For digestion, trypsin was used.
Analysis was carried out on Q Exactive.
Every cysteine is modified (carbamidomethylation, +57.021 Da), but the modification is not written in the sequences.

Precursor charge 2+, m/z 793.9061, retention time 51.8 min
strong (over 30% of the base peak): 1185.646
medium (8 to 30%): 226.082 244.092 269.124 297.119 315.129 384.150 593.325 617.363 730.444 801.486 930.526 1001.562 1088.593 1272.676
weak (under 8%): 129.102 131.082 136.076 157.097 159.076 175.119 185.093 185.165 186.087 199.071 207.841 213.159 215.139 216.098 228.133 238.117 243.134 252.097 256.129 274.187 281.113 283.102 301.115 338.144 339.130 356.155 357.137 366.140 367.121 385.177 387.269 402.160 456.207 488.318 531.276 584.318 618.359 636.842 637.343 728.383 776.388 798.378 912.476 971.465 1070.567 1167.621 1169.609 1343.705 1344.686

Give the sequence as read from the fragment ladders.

The precursor's neutral mass is 1585.798 Da, given m/z 793.9061 and charge 2+.

Take water plus a proton (19.018) as the start and read the y series from the C-terminus:
y1 175.119: +156.101 = R
y2 274.187: +99.068 = V
y3 387.269: +113.082 = L/I
y4 488.318: +101.049 = T
y5 617.363: +129.045 = E
y6 730.444: +113.081 = L/I
y7 801.486: +71.042 = A
y8 930.526: +129.040 = E
y9 1001.562: +71.036 = A
y10 1088.593: +87.031 = S
y11 1185.646: +97.053 = P
y12 1272.676: +87.030 = S
y13 1343.705: +71.029 = A
Mass difference, last y ion to MH+: 243.10 = a gap consistent with D + Q, or E + N, or G + W

b series, read from the N-terminus, starting from a proton (1.007):
b2 244.092: +243.085 = a gap consistent with D + Q, or E + N, or G + W
b3 315.129: +71.037 = A
b4 402.160: +87.031 = S

What the steps support is <243.085>ASPSAEALETLVR; they leave the rest open. L = Leu or Ile.

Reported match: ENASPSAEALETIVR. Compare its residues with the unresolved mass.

243.085: EN, 243.086 by calculation
Total: 1585.795 Da calculated, 1585.798 Da from the precursor.

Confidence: 0.99
Marked peaks:
  175.119 y1
  274.187 y2
  387.269 y3
  488.318 y4
  617.363 y5
  730.444 y6
  801.486 y7
  930.526 y8
  1001.562 y9
  1088.593 y10
  1185.646 y11
  593.325 y11^2
  1272.676 y12
  636.842 y12^2
  1343.705 y13
  244.092 b2
  315.129 b3
  402.160 b4
  584.318 y11-18^2
  226.082 b2-18
  297.119 b3-18
  384.150 b4-18
  216.098 a2
  131.082 internal-AS-28
  157.097 internal-SP-28
  159.076 internal-AS
  185.093 internal-SP
  185.165 internal-IV-28
  186.087 internal-NA
  213.159 internal-IV
  215.139 internal-TI
  238.117 internal-ASP-18
  243.134 internal-LE
  256.129 internal-ASP
  456.207 internal-PSAEA
  637.343 y12^2 M+1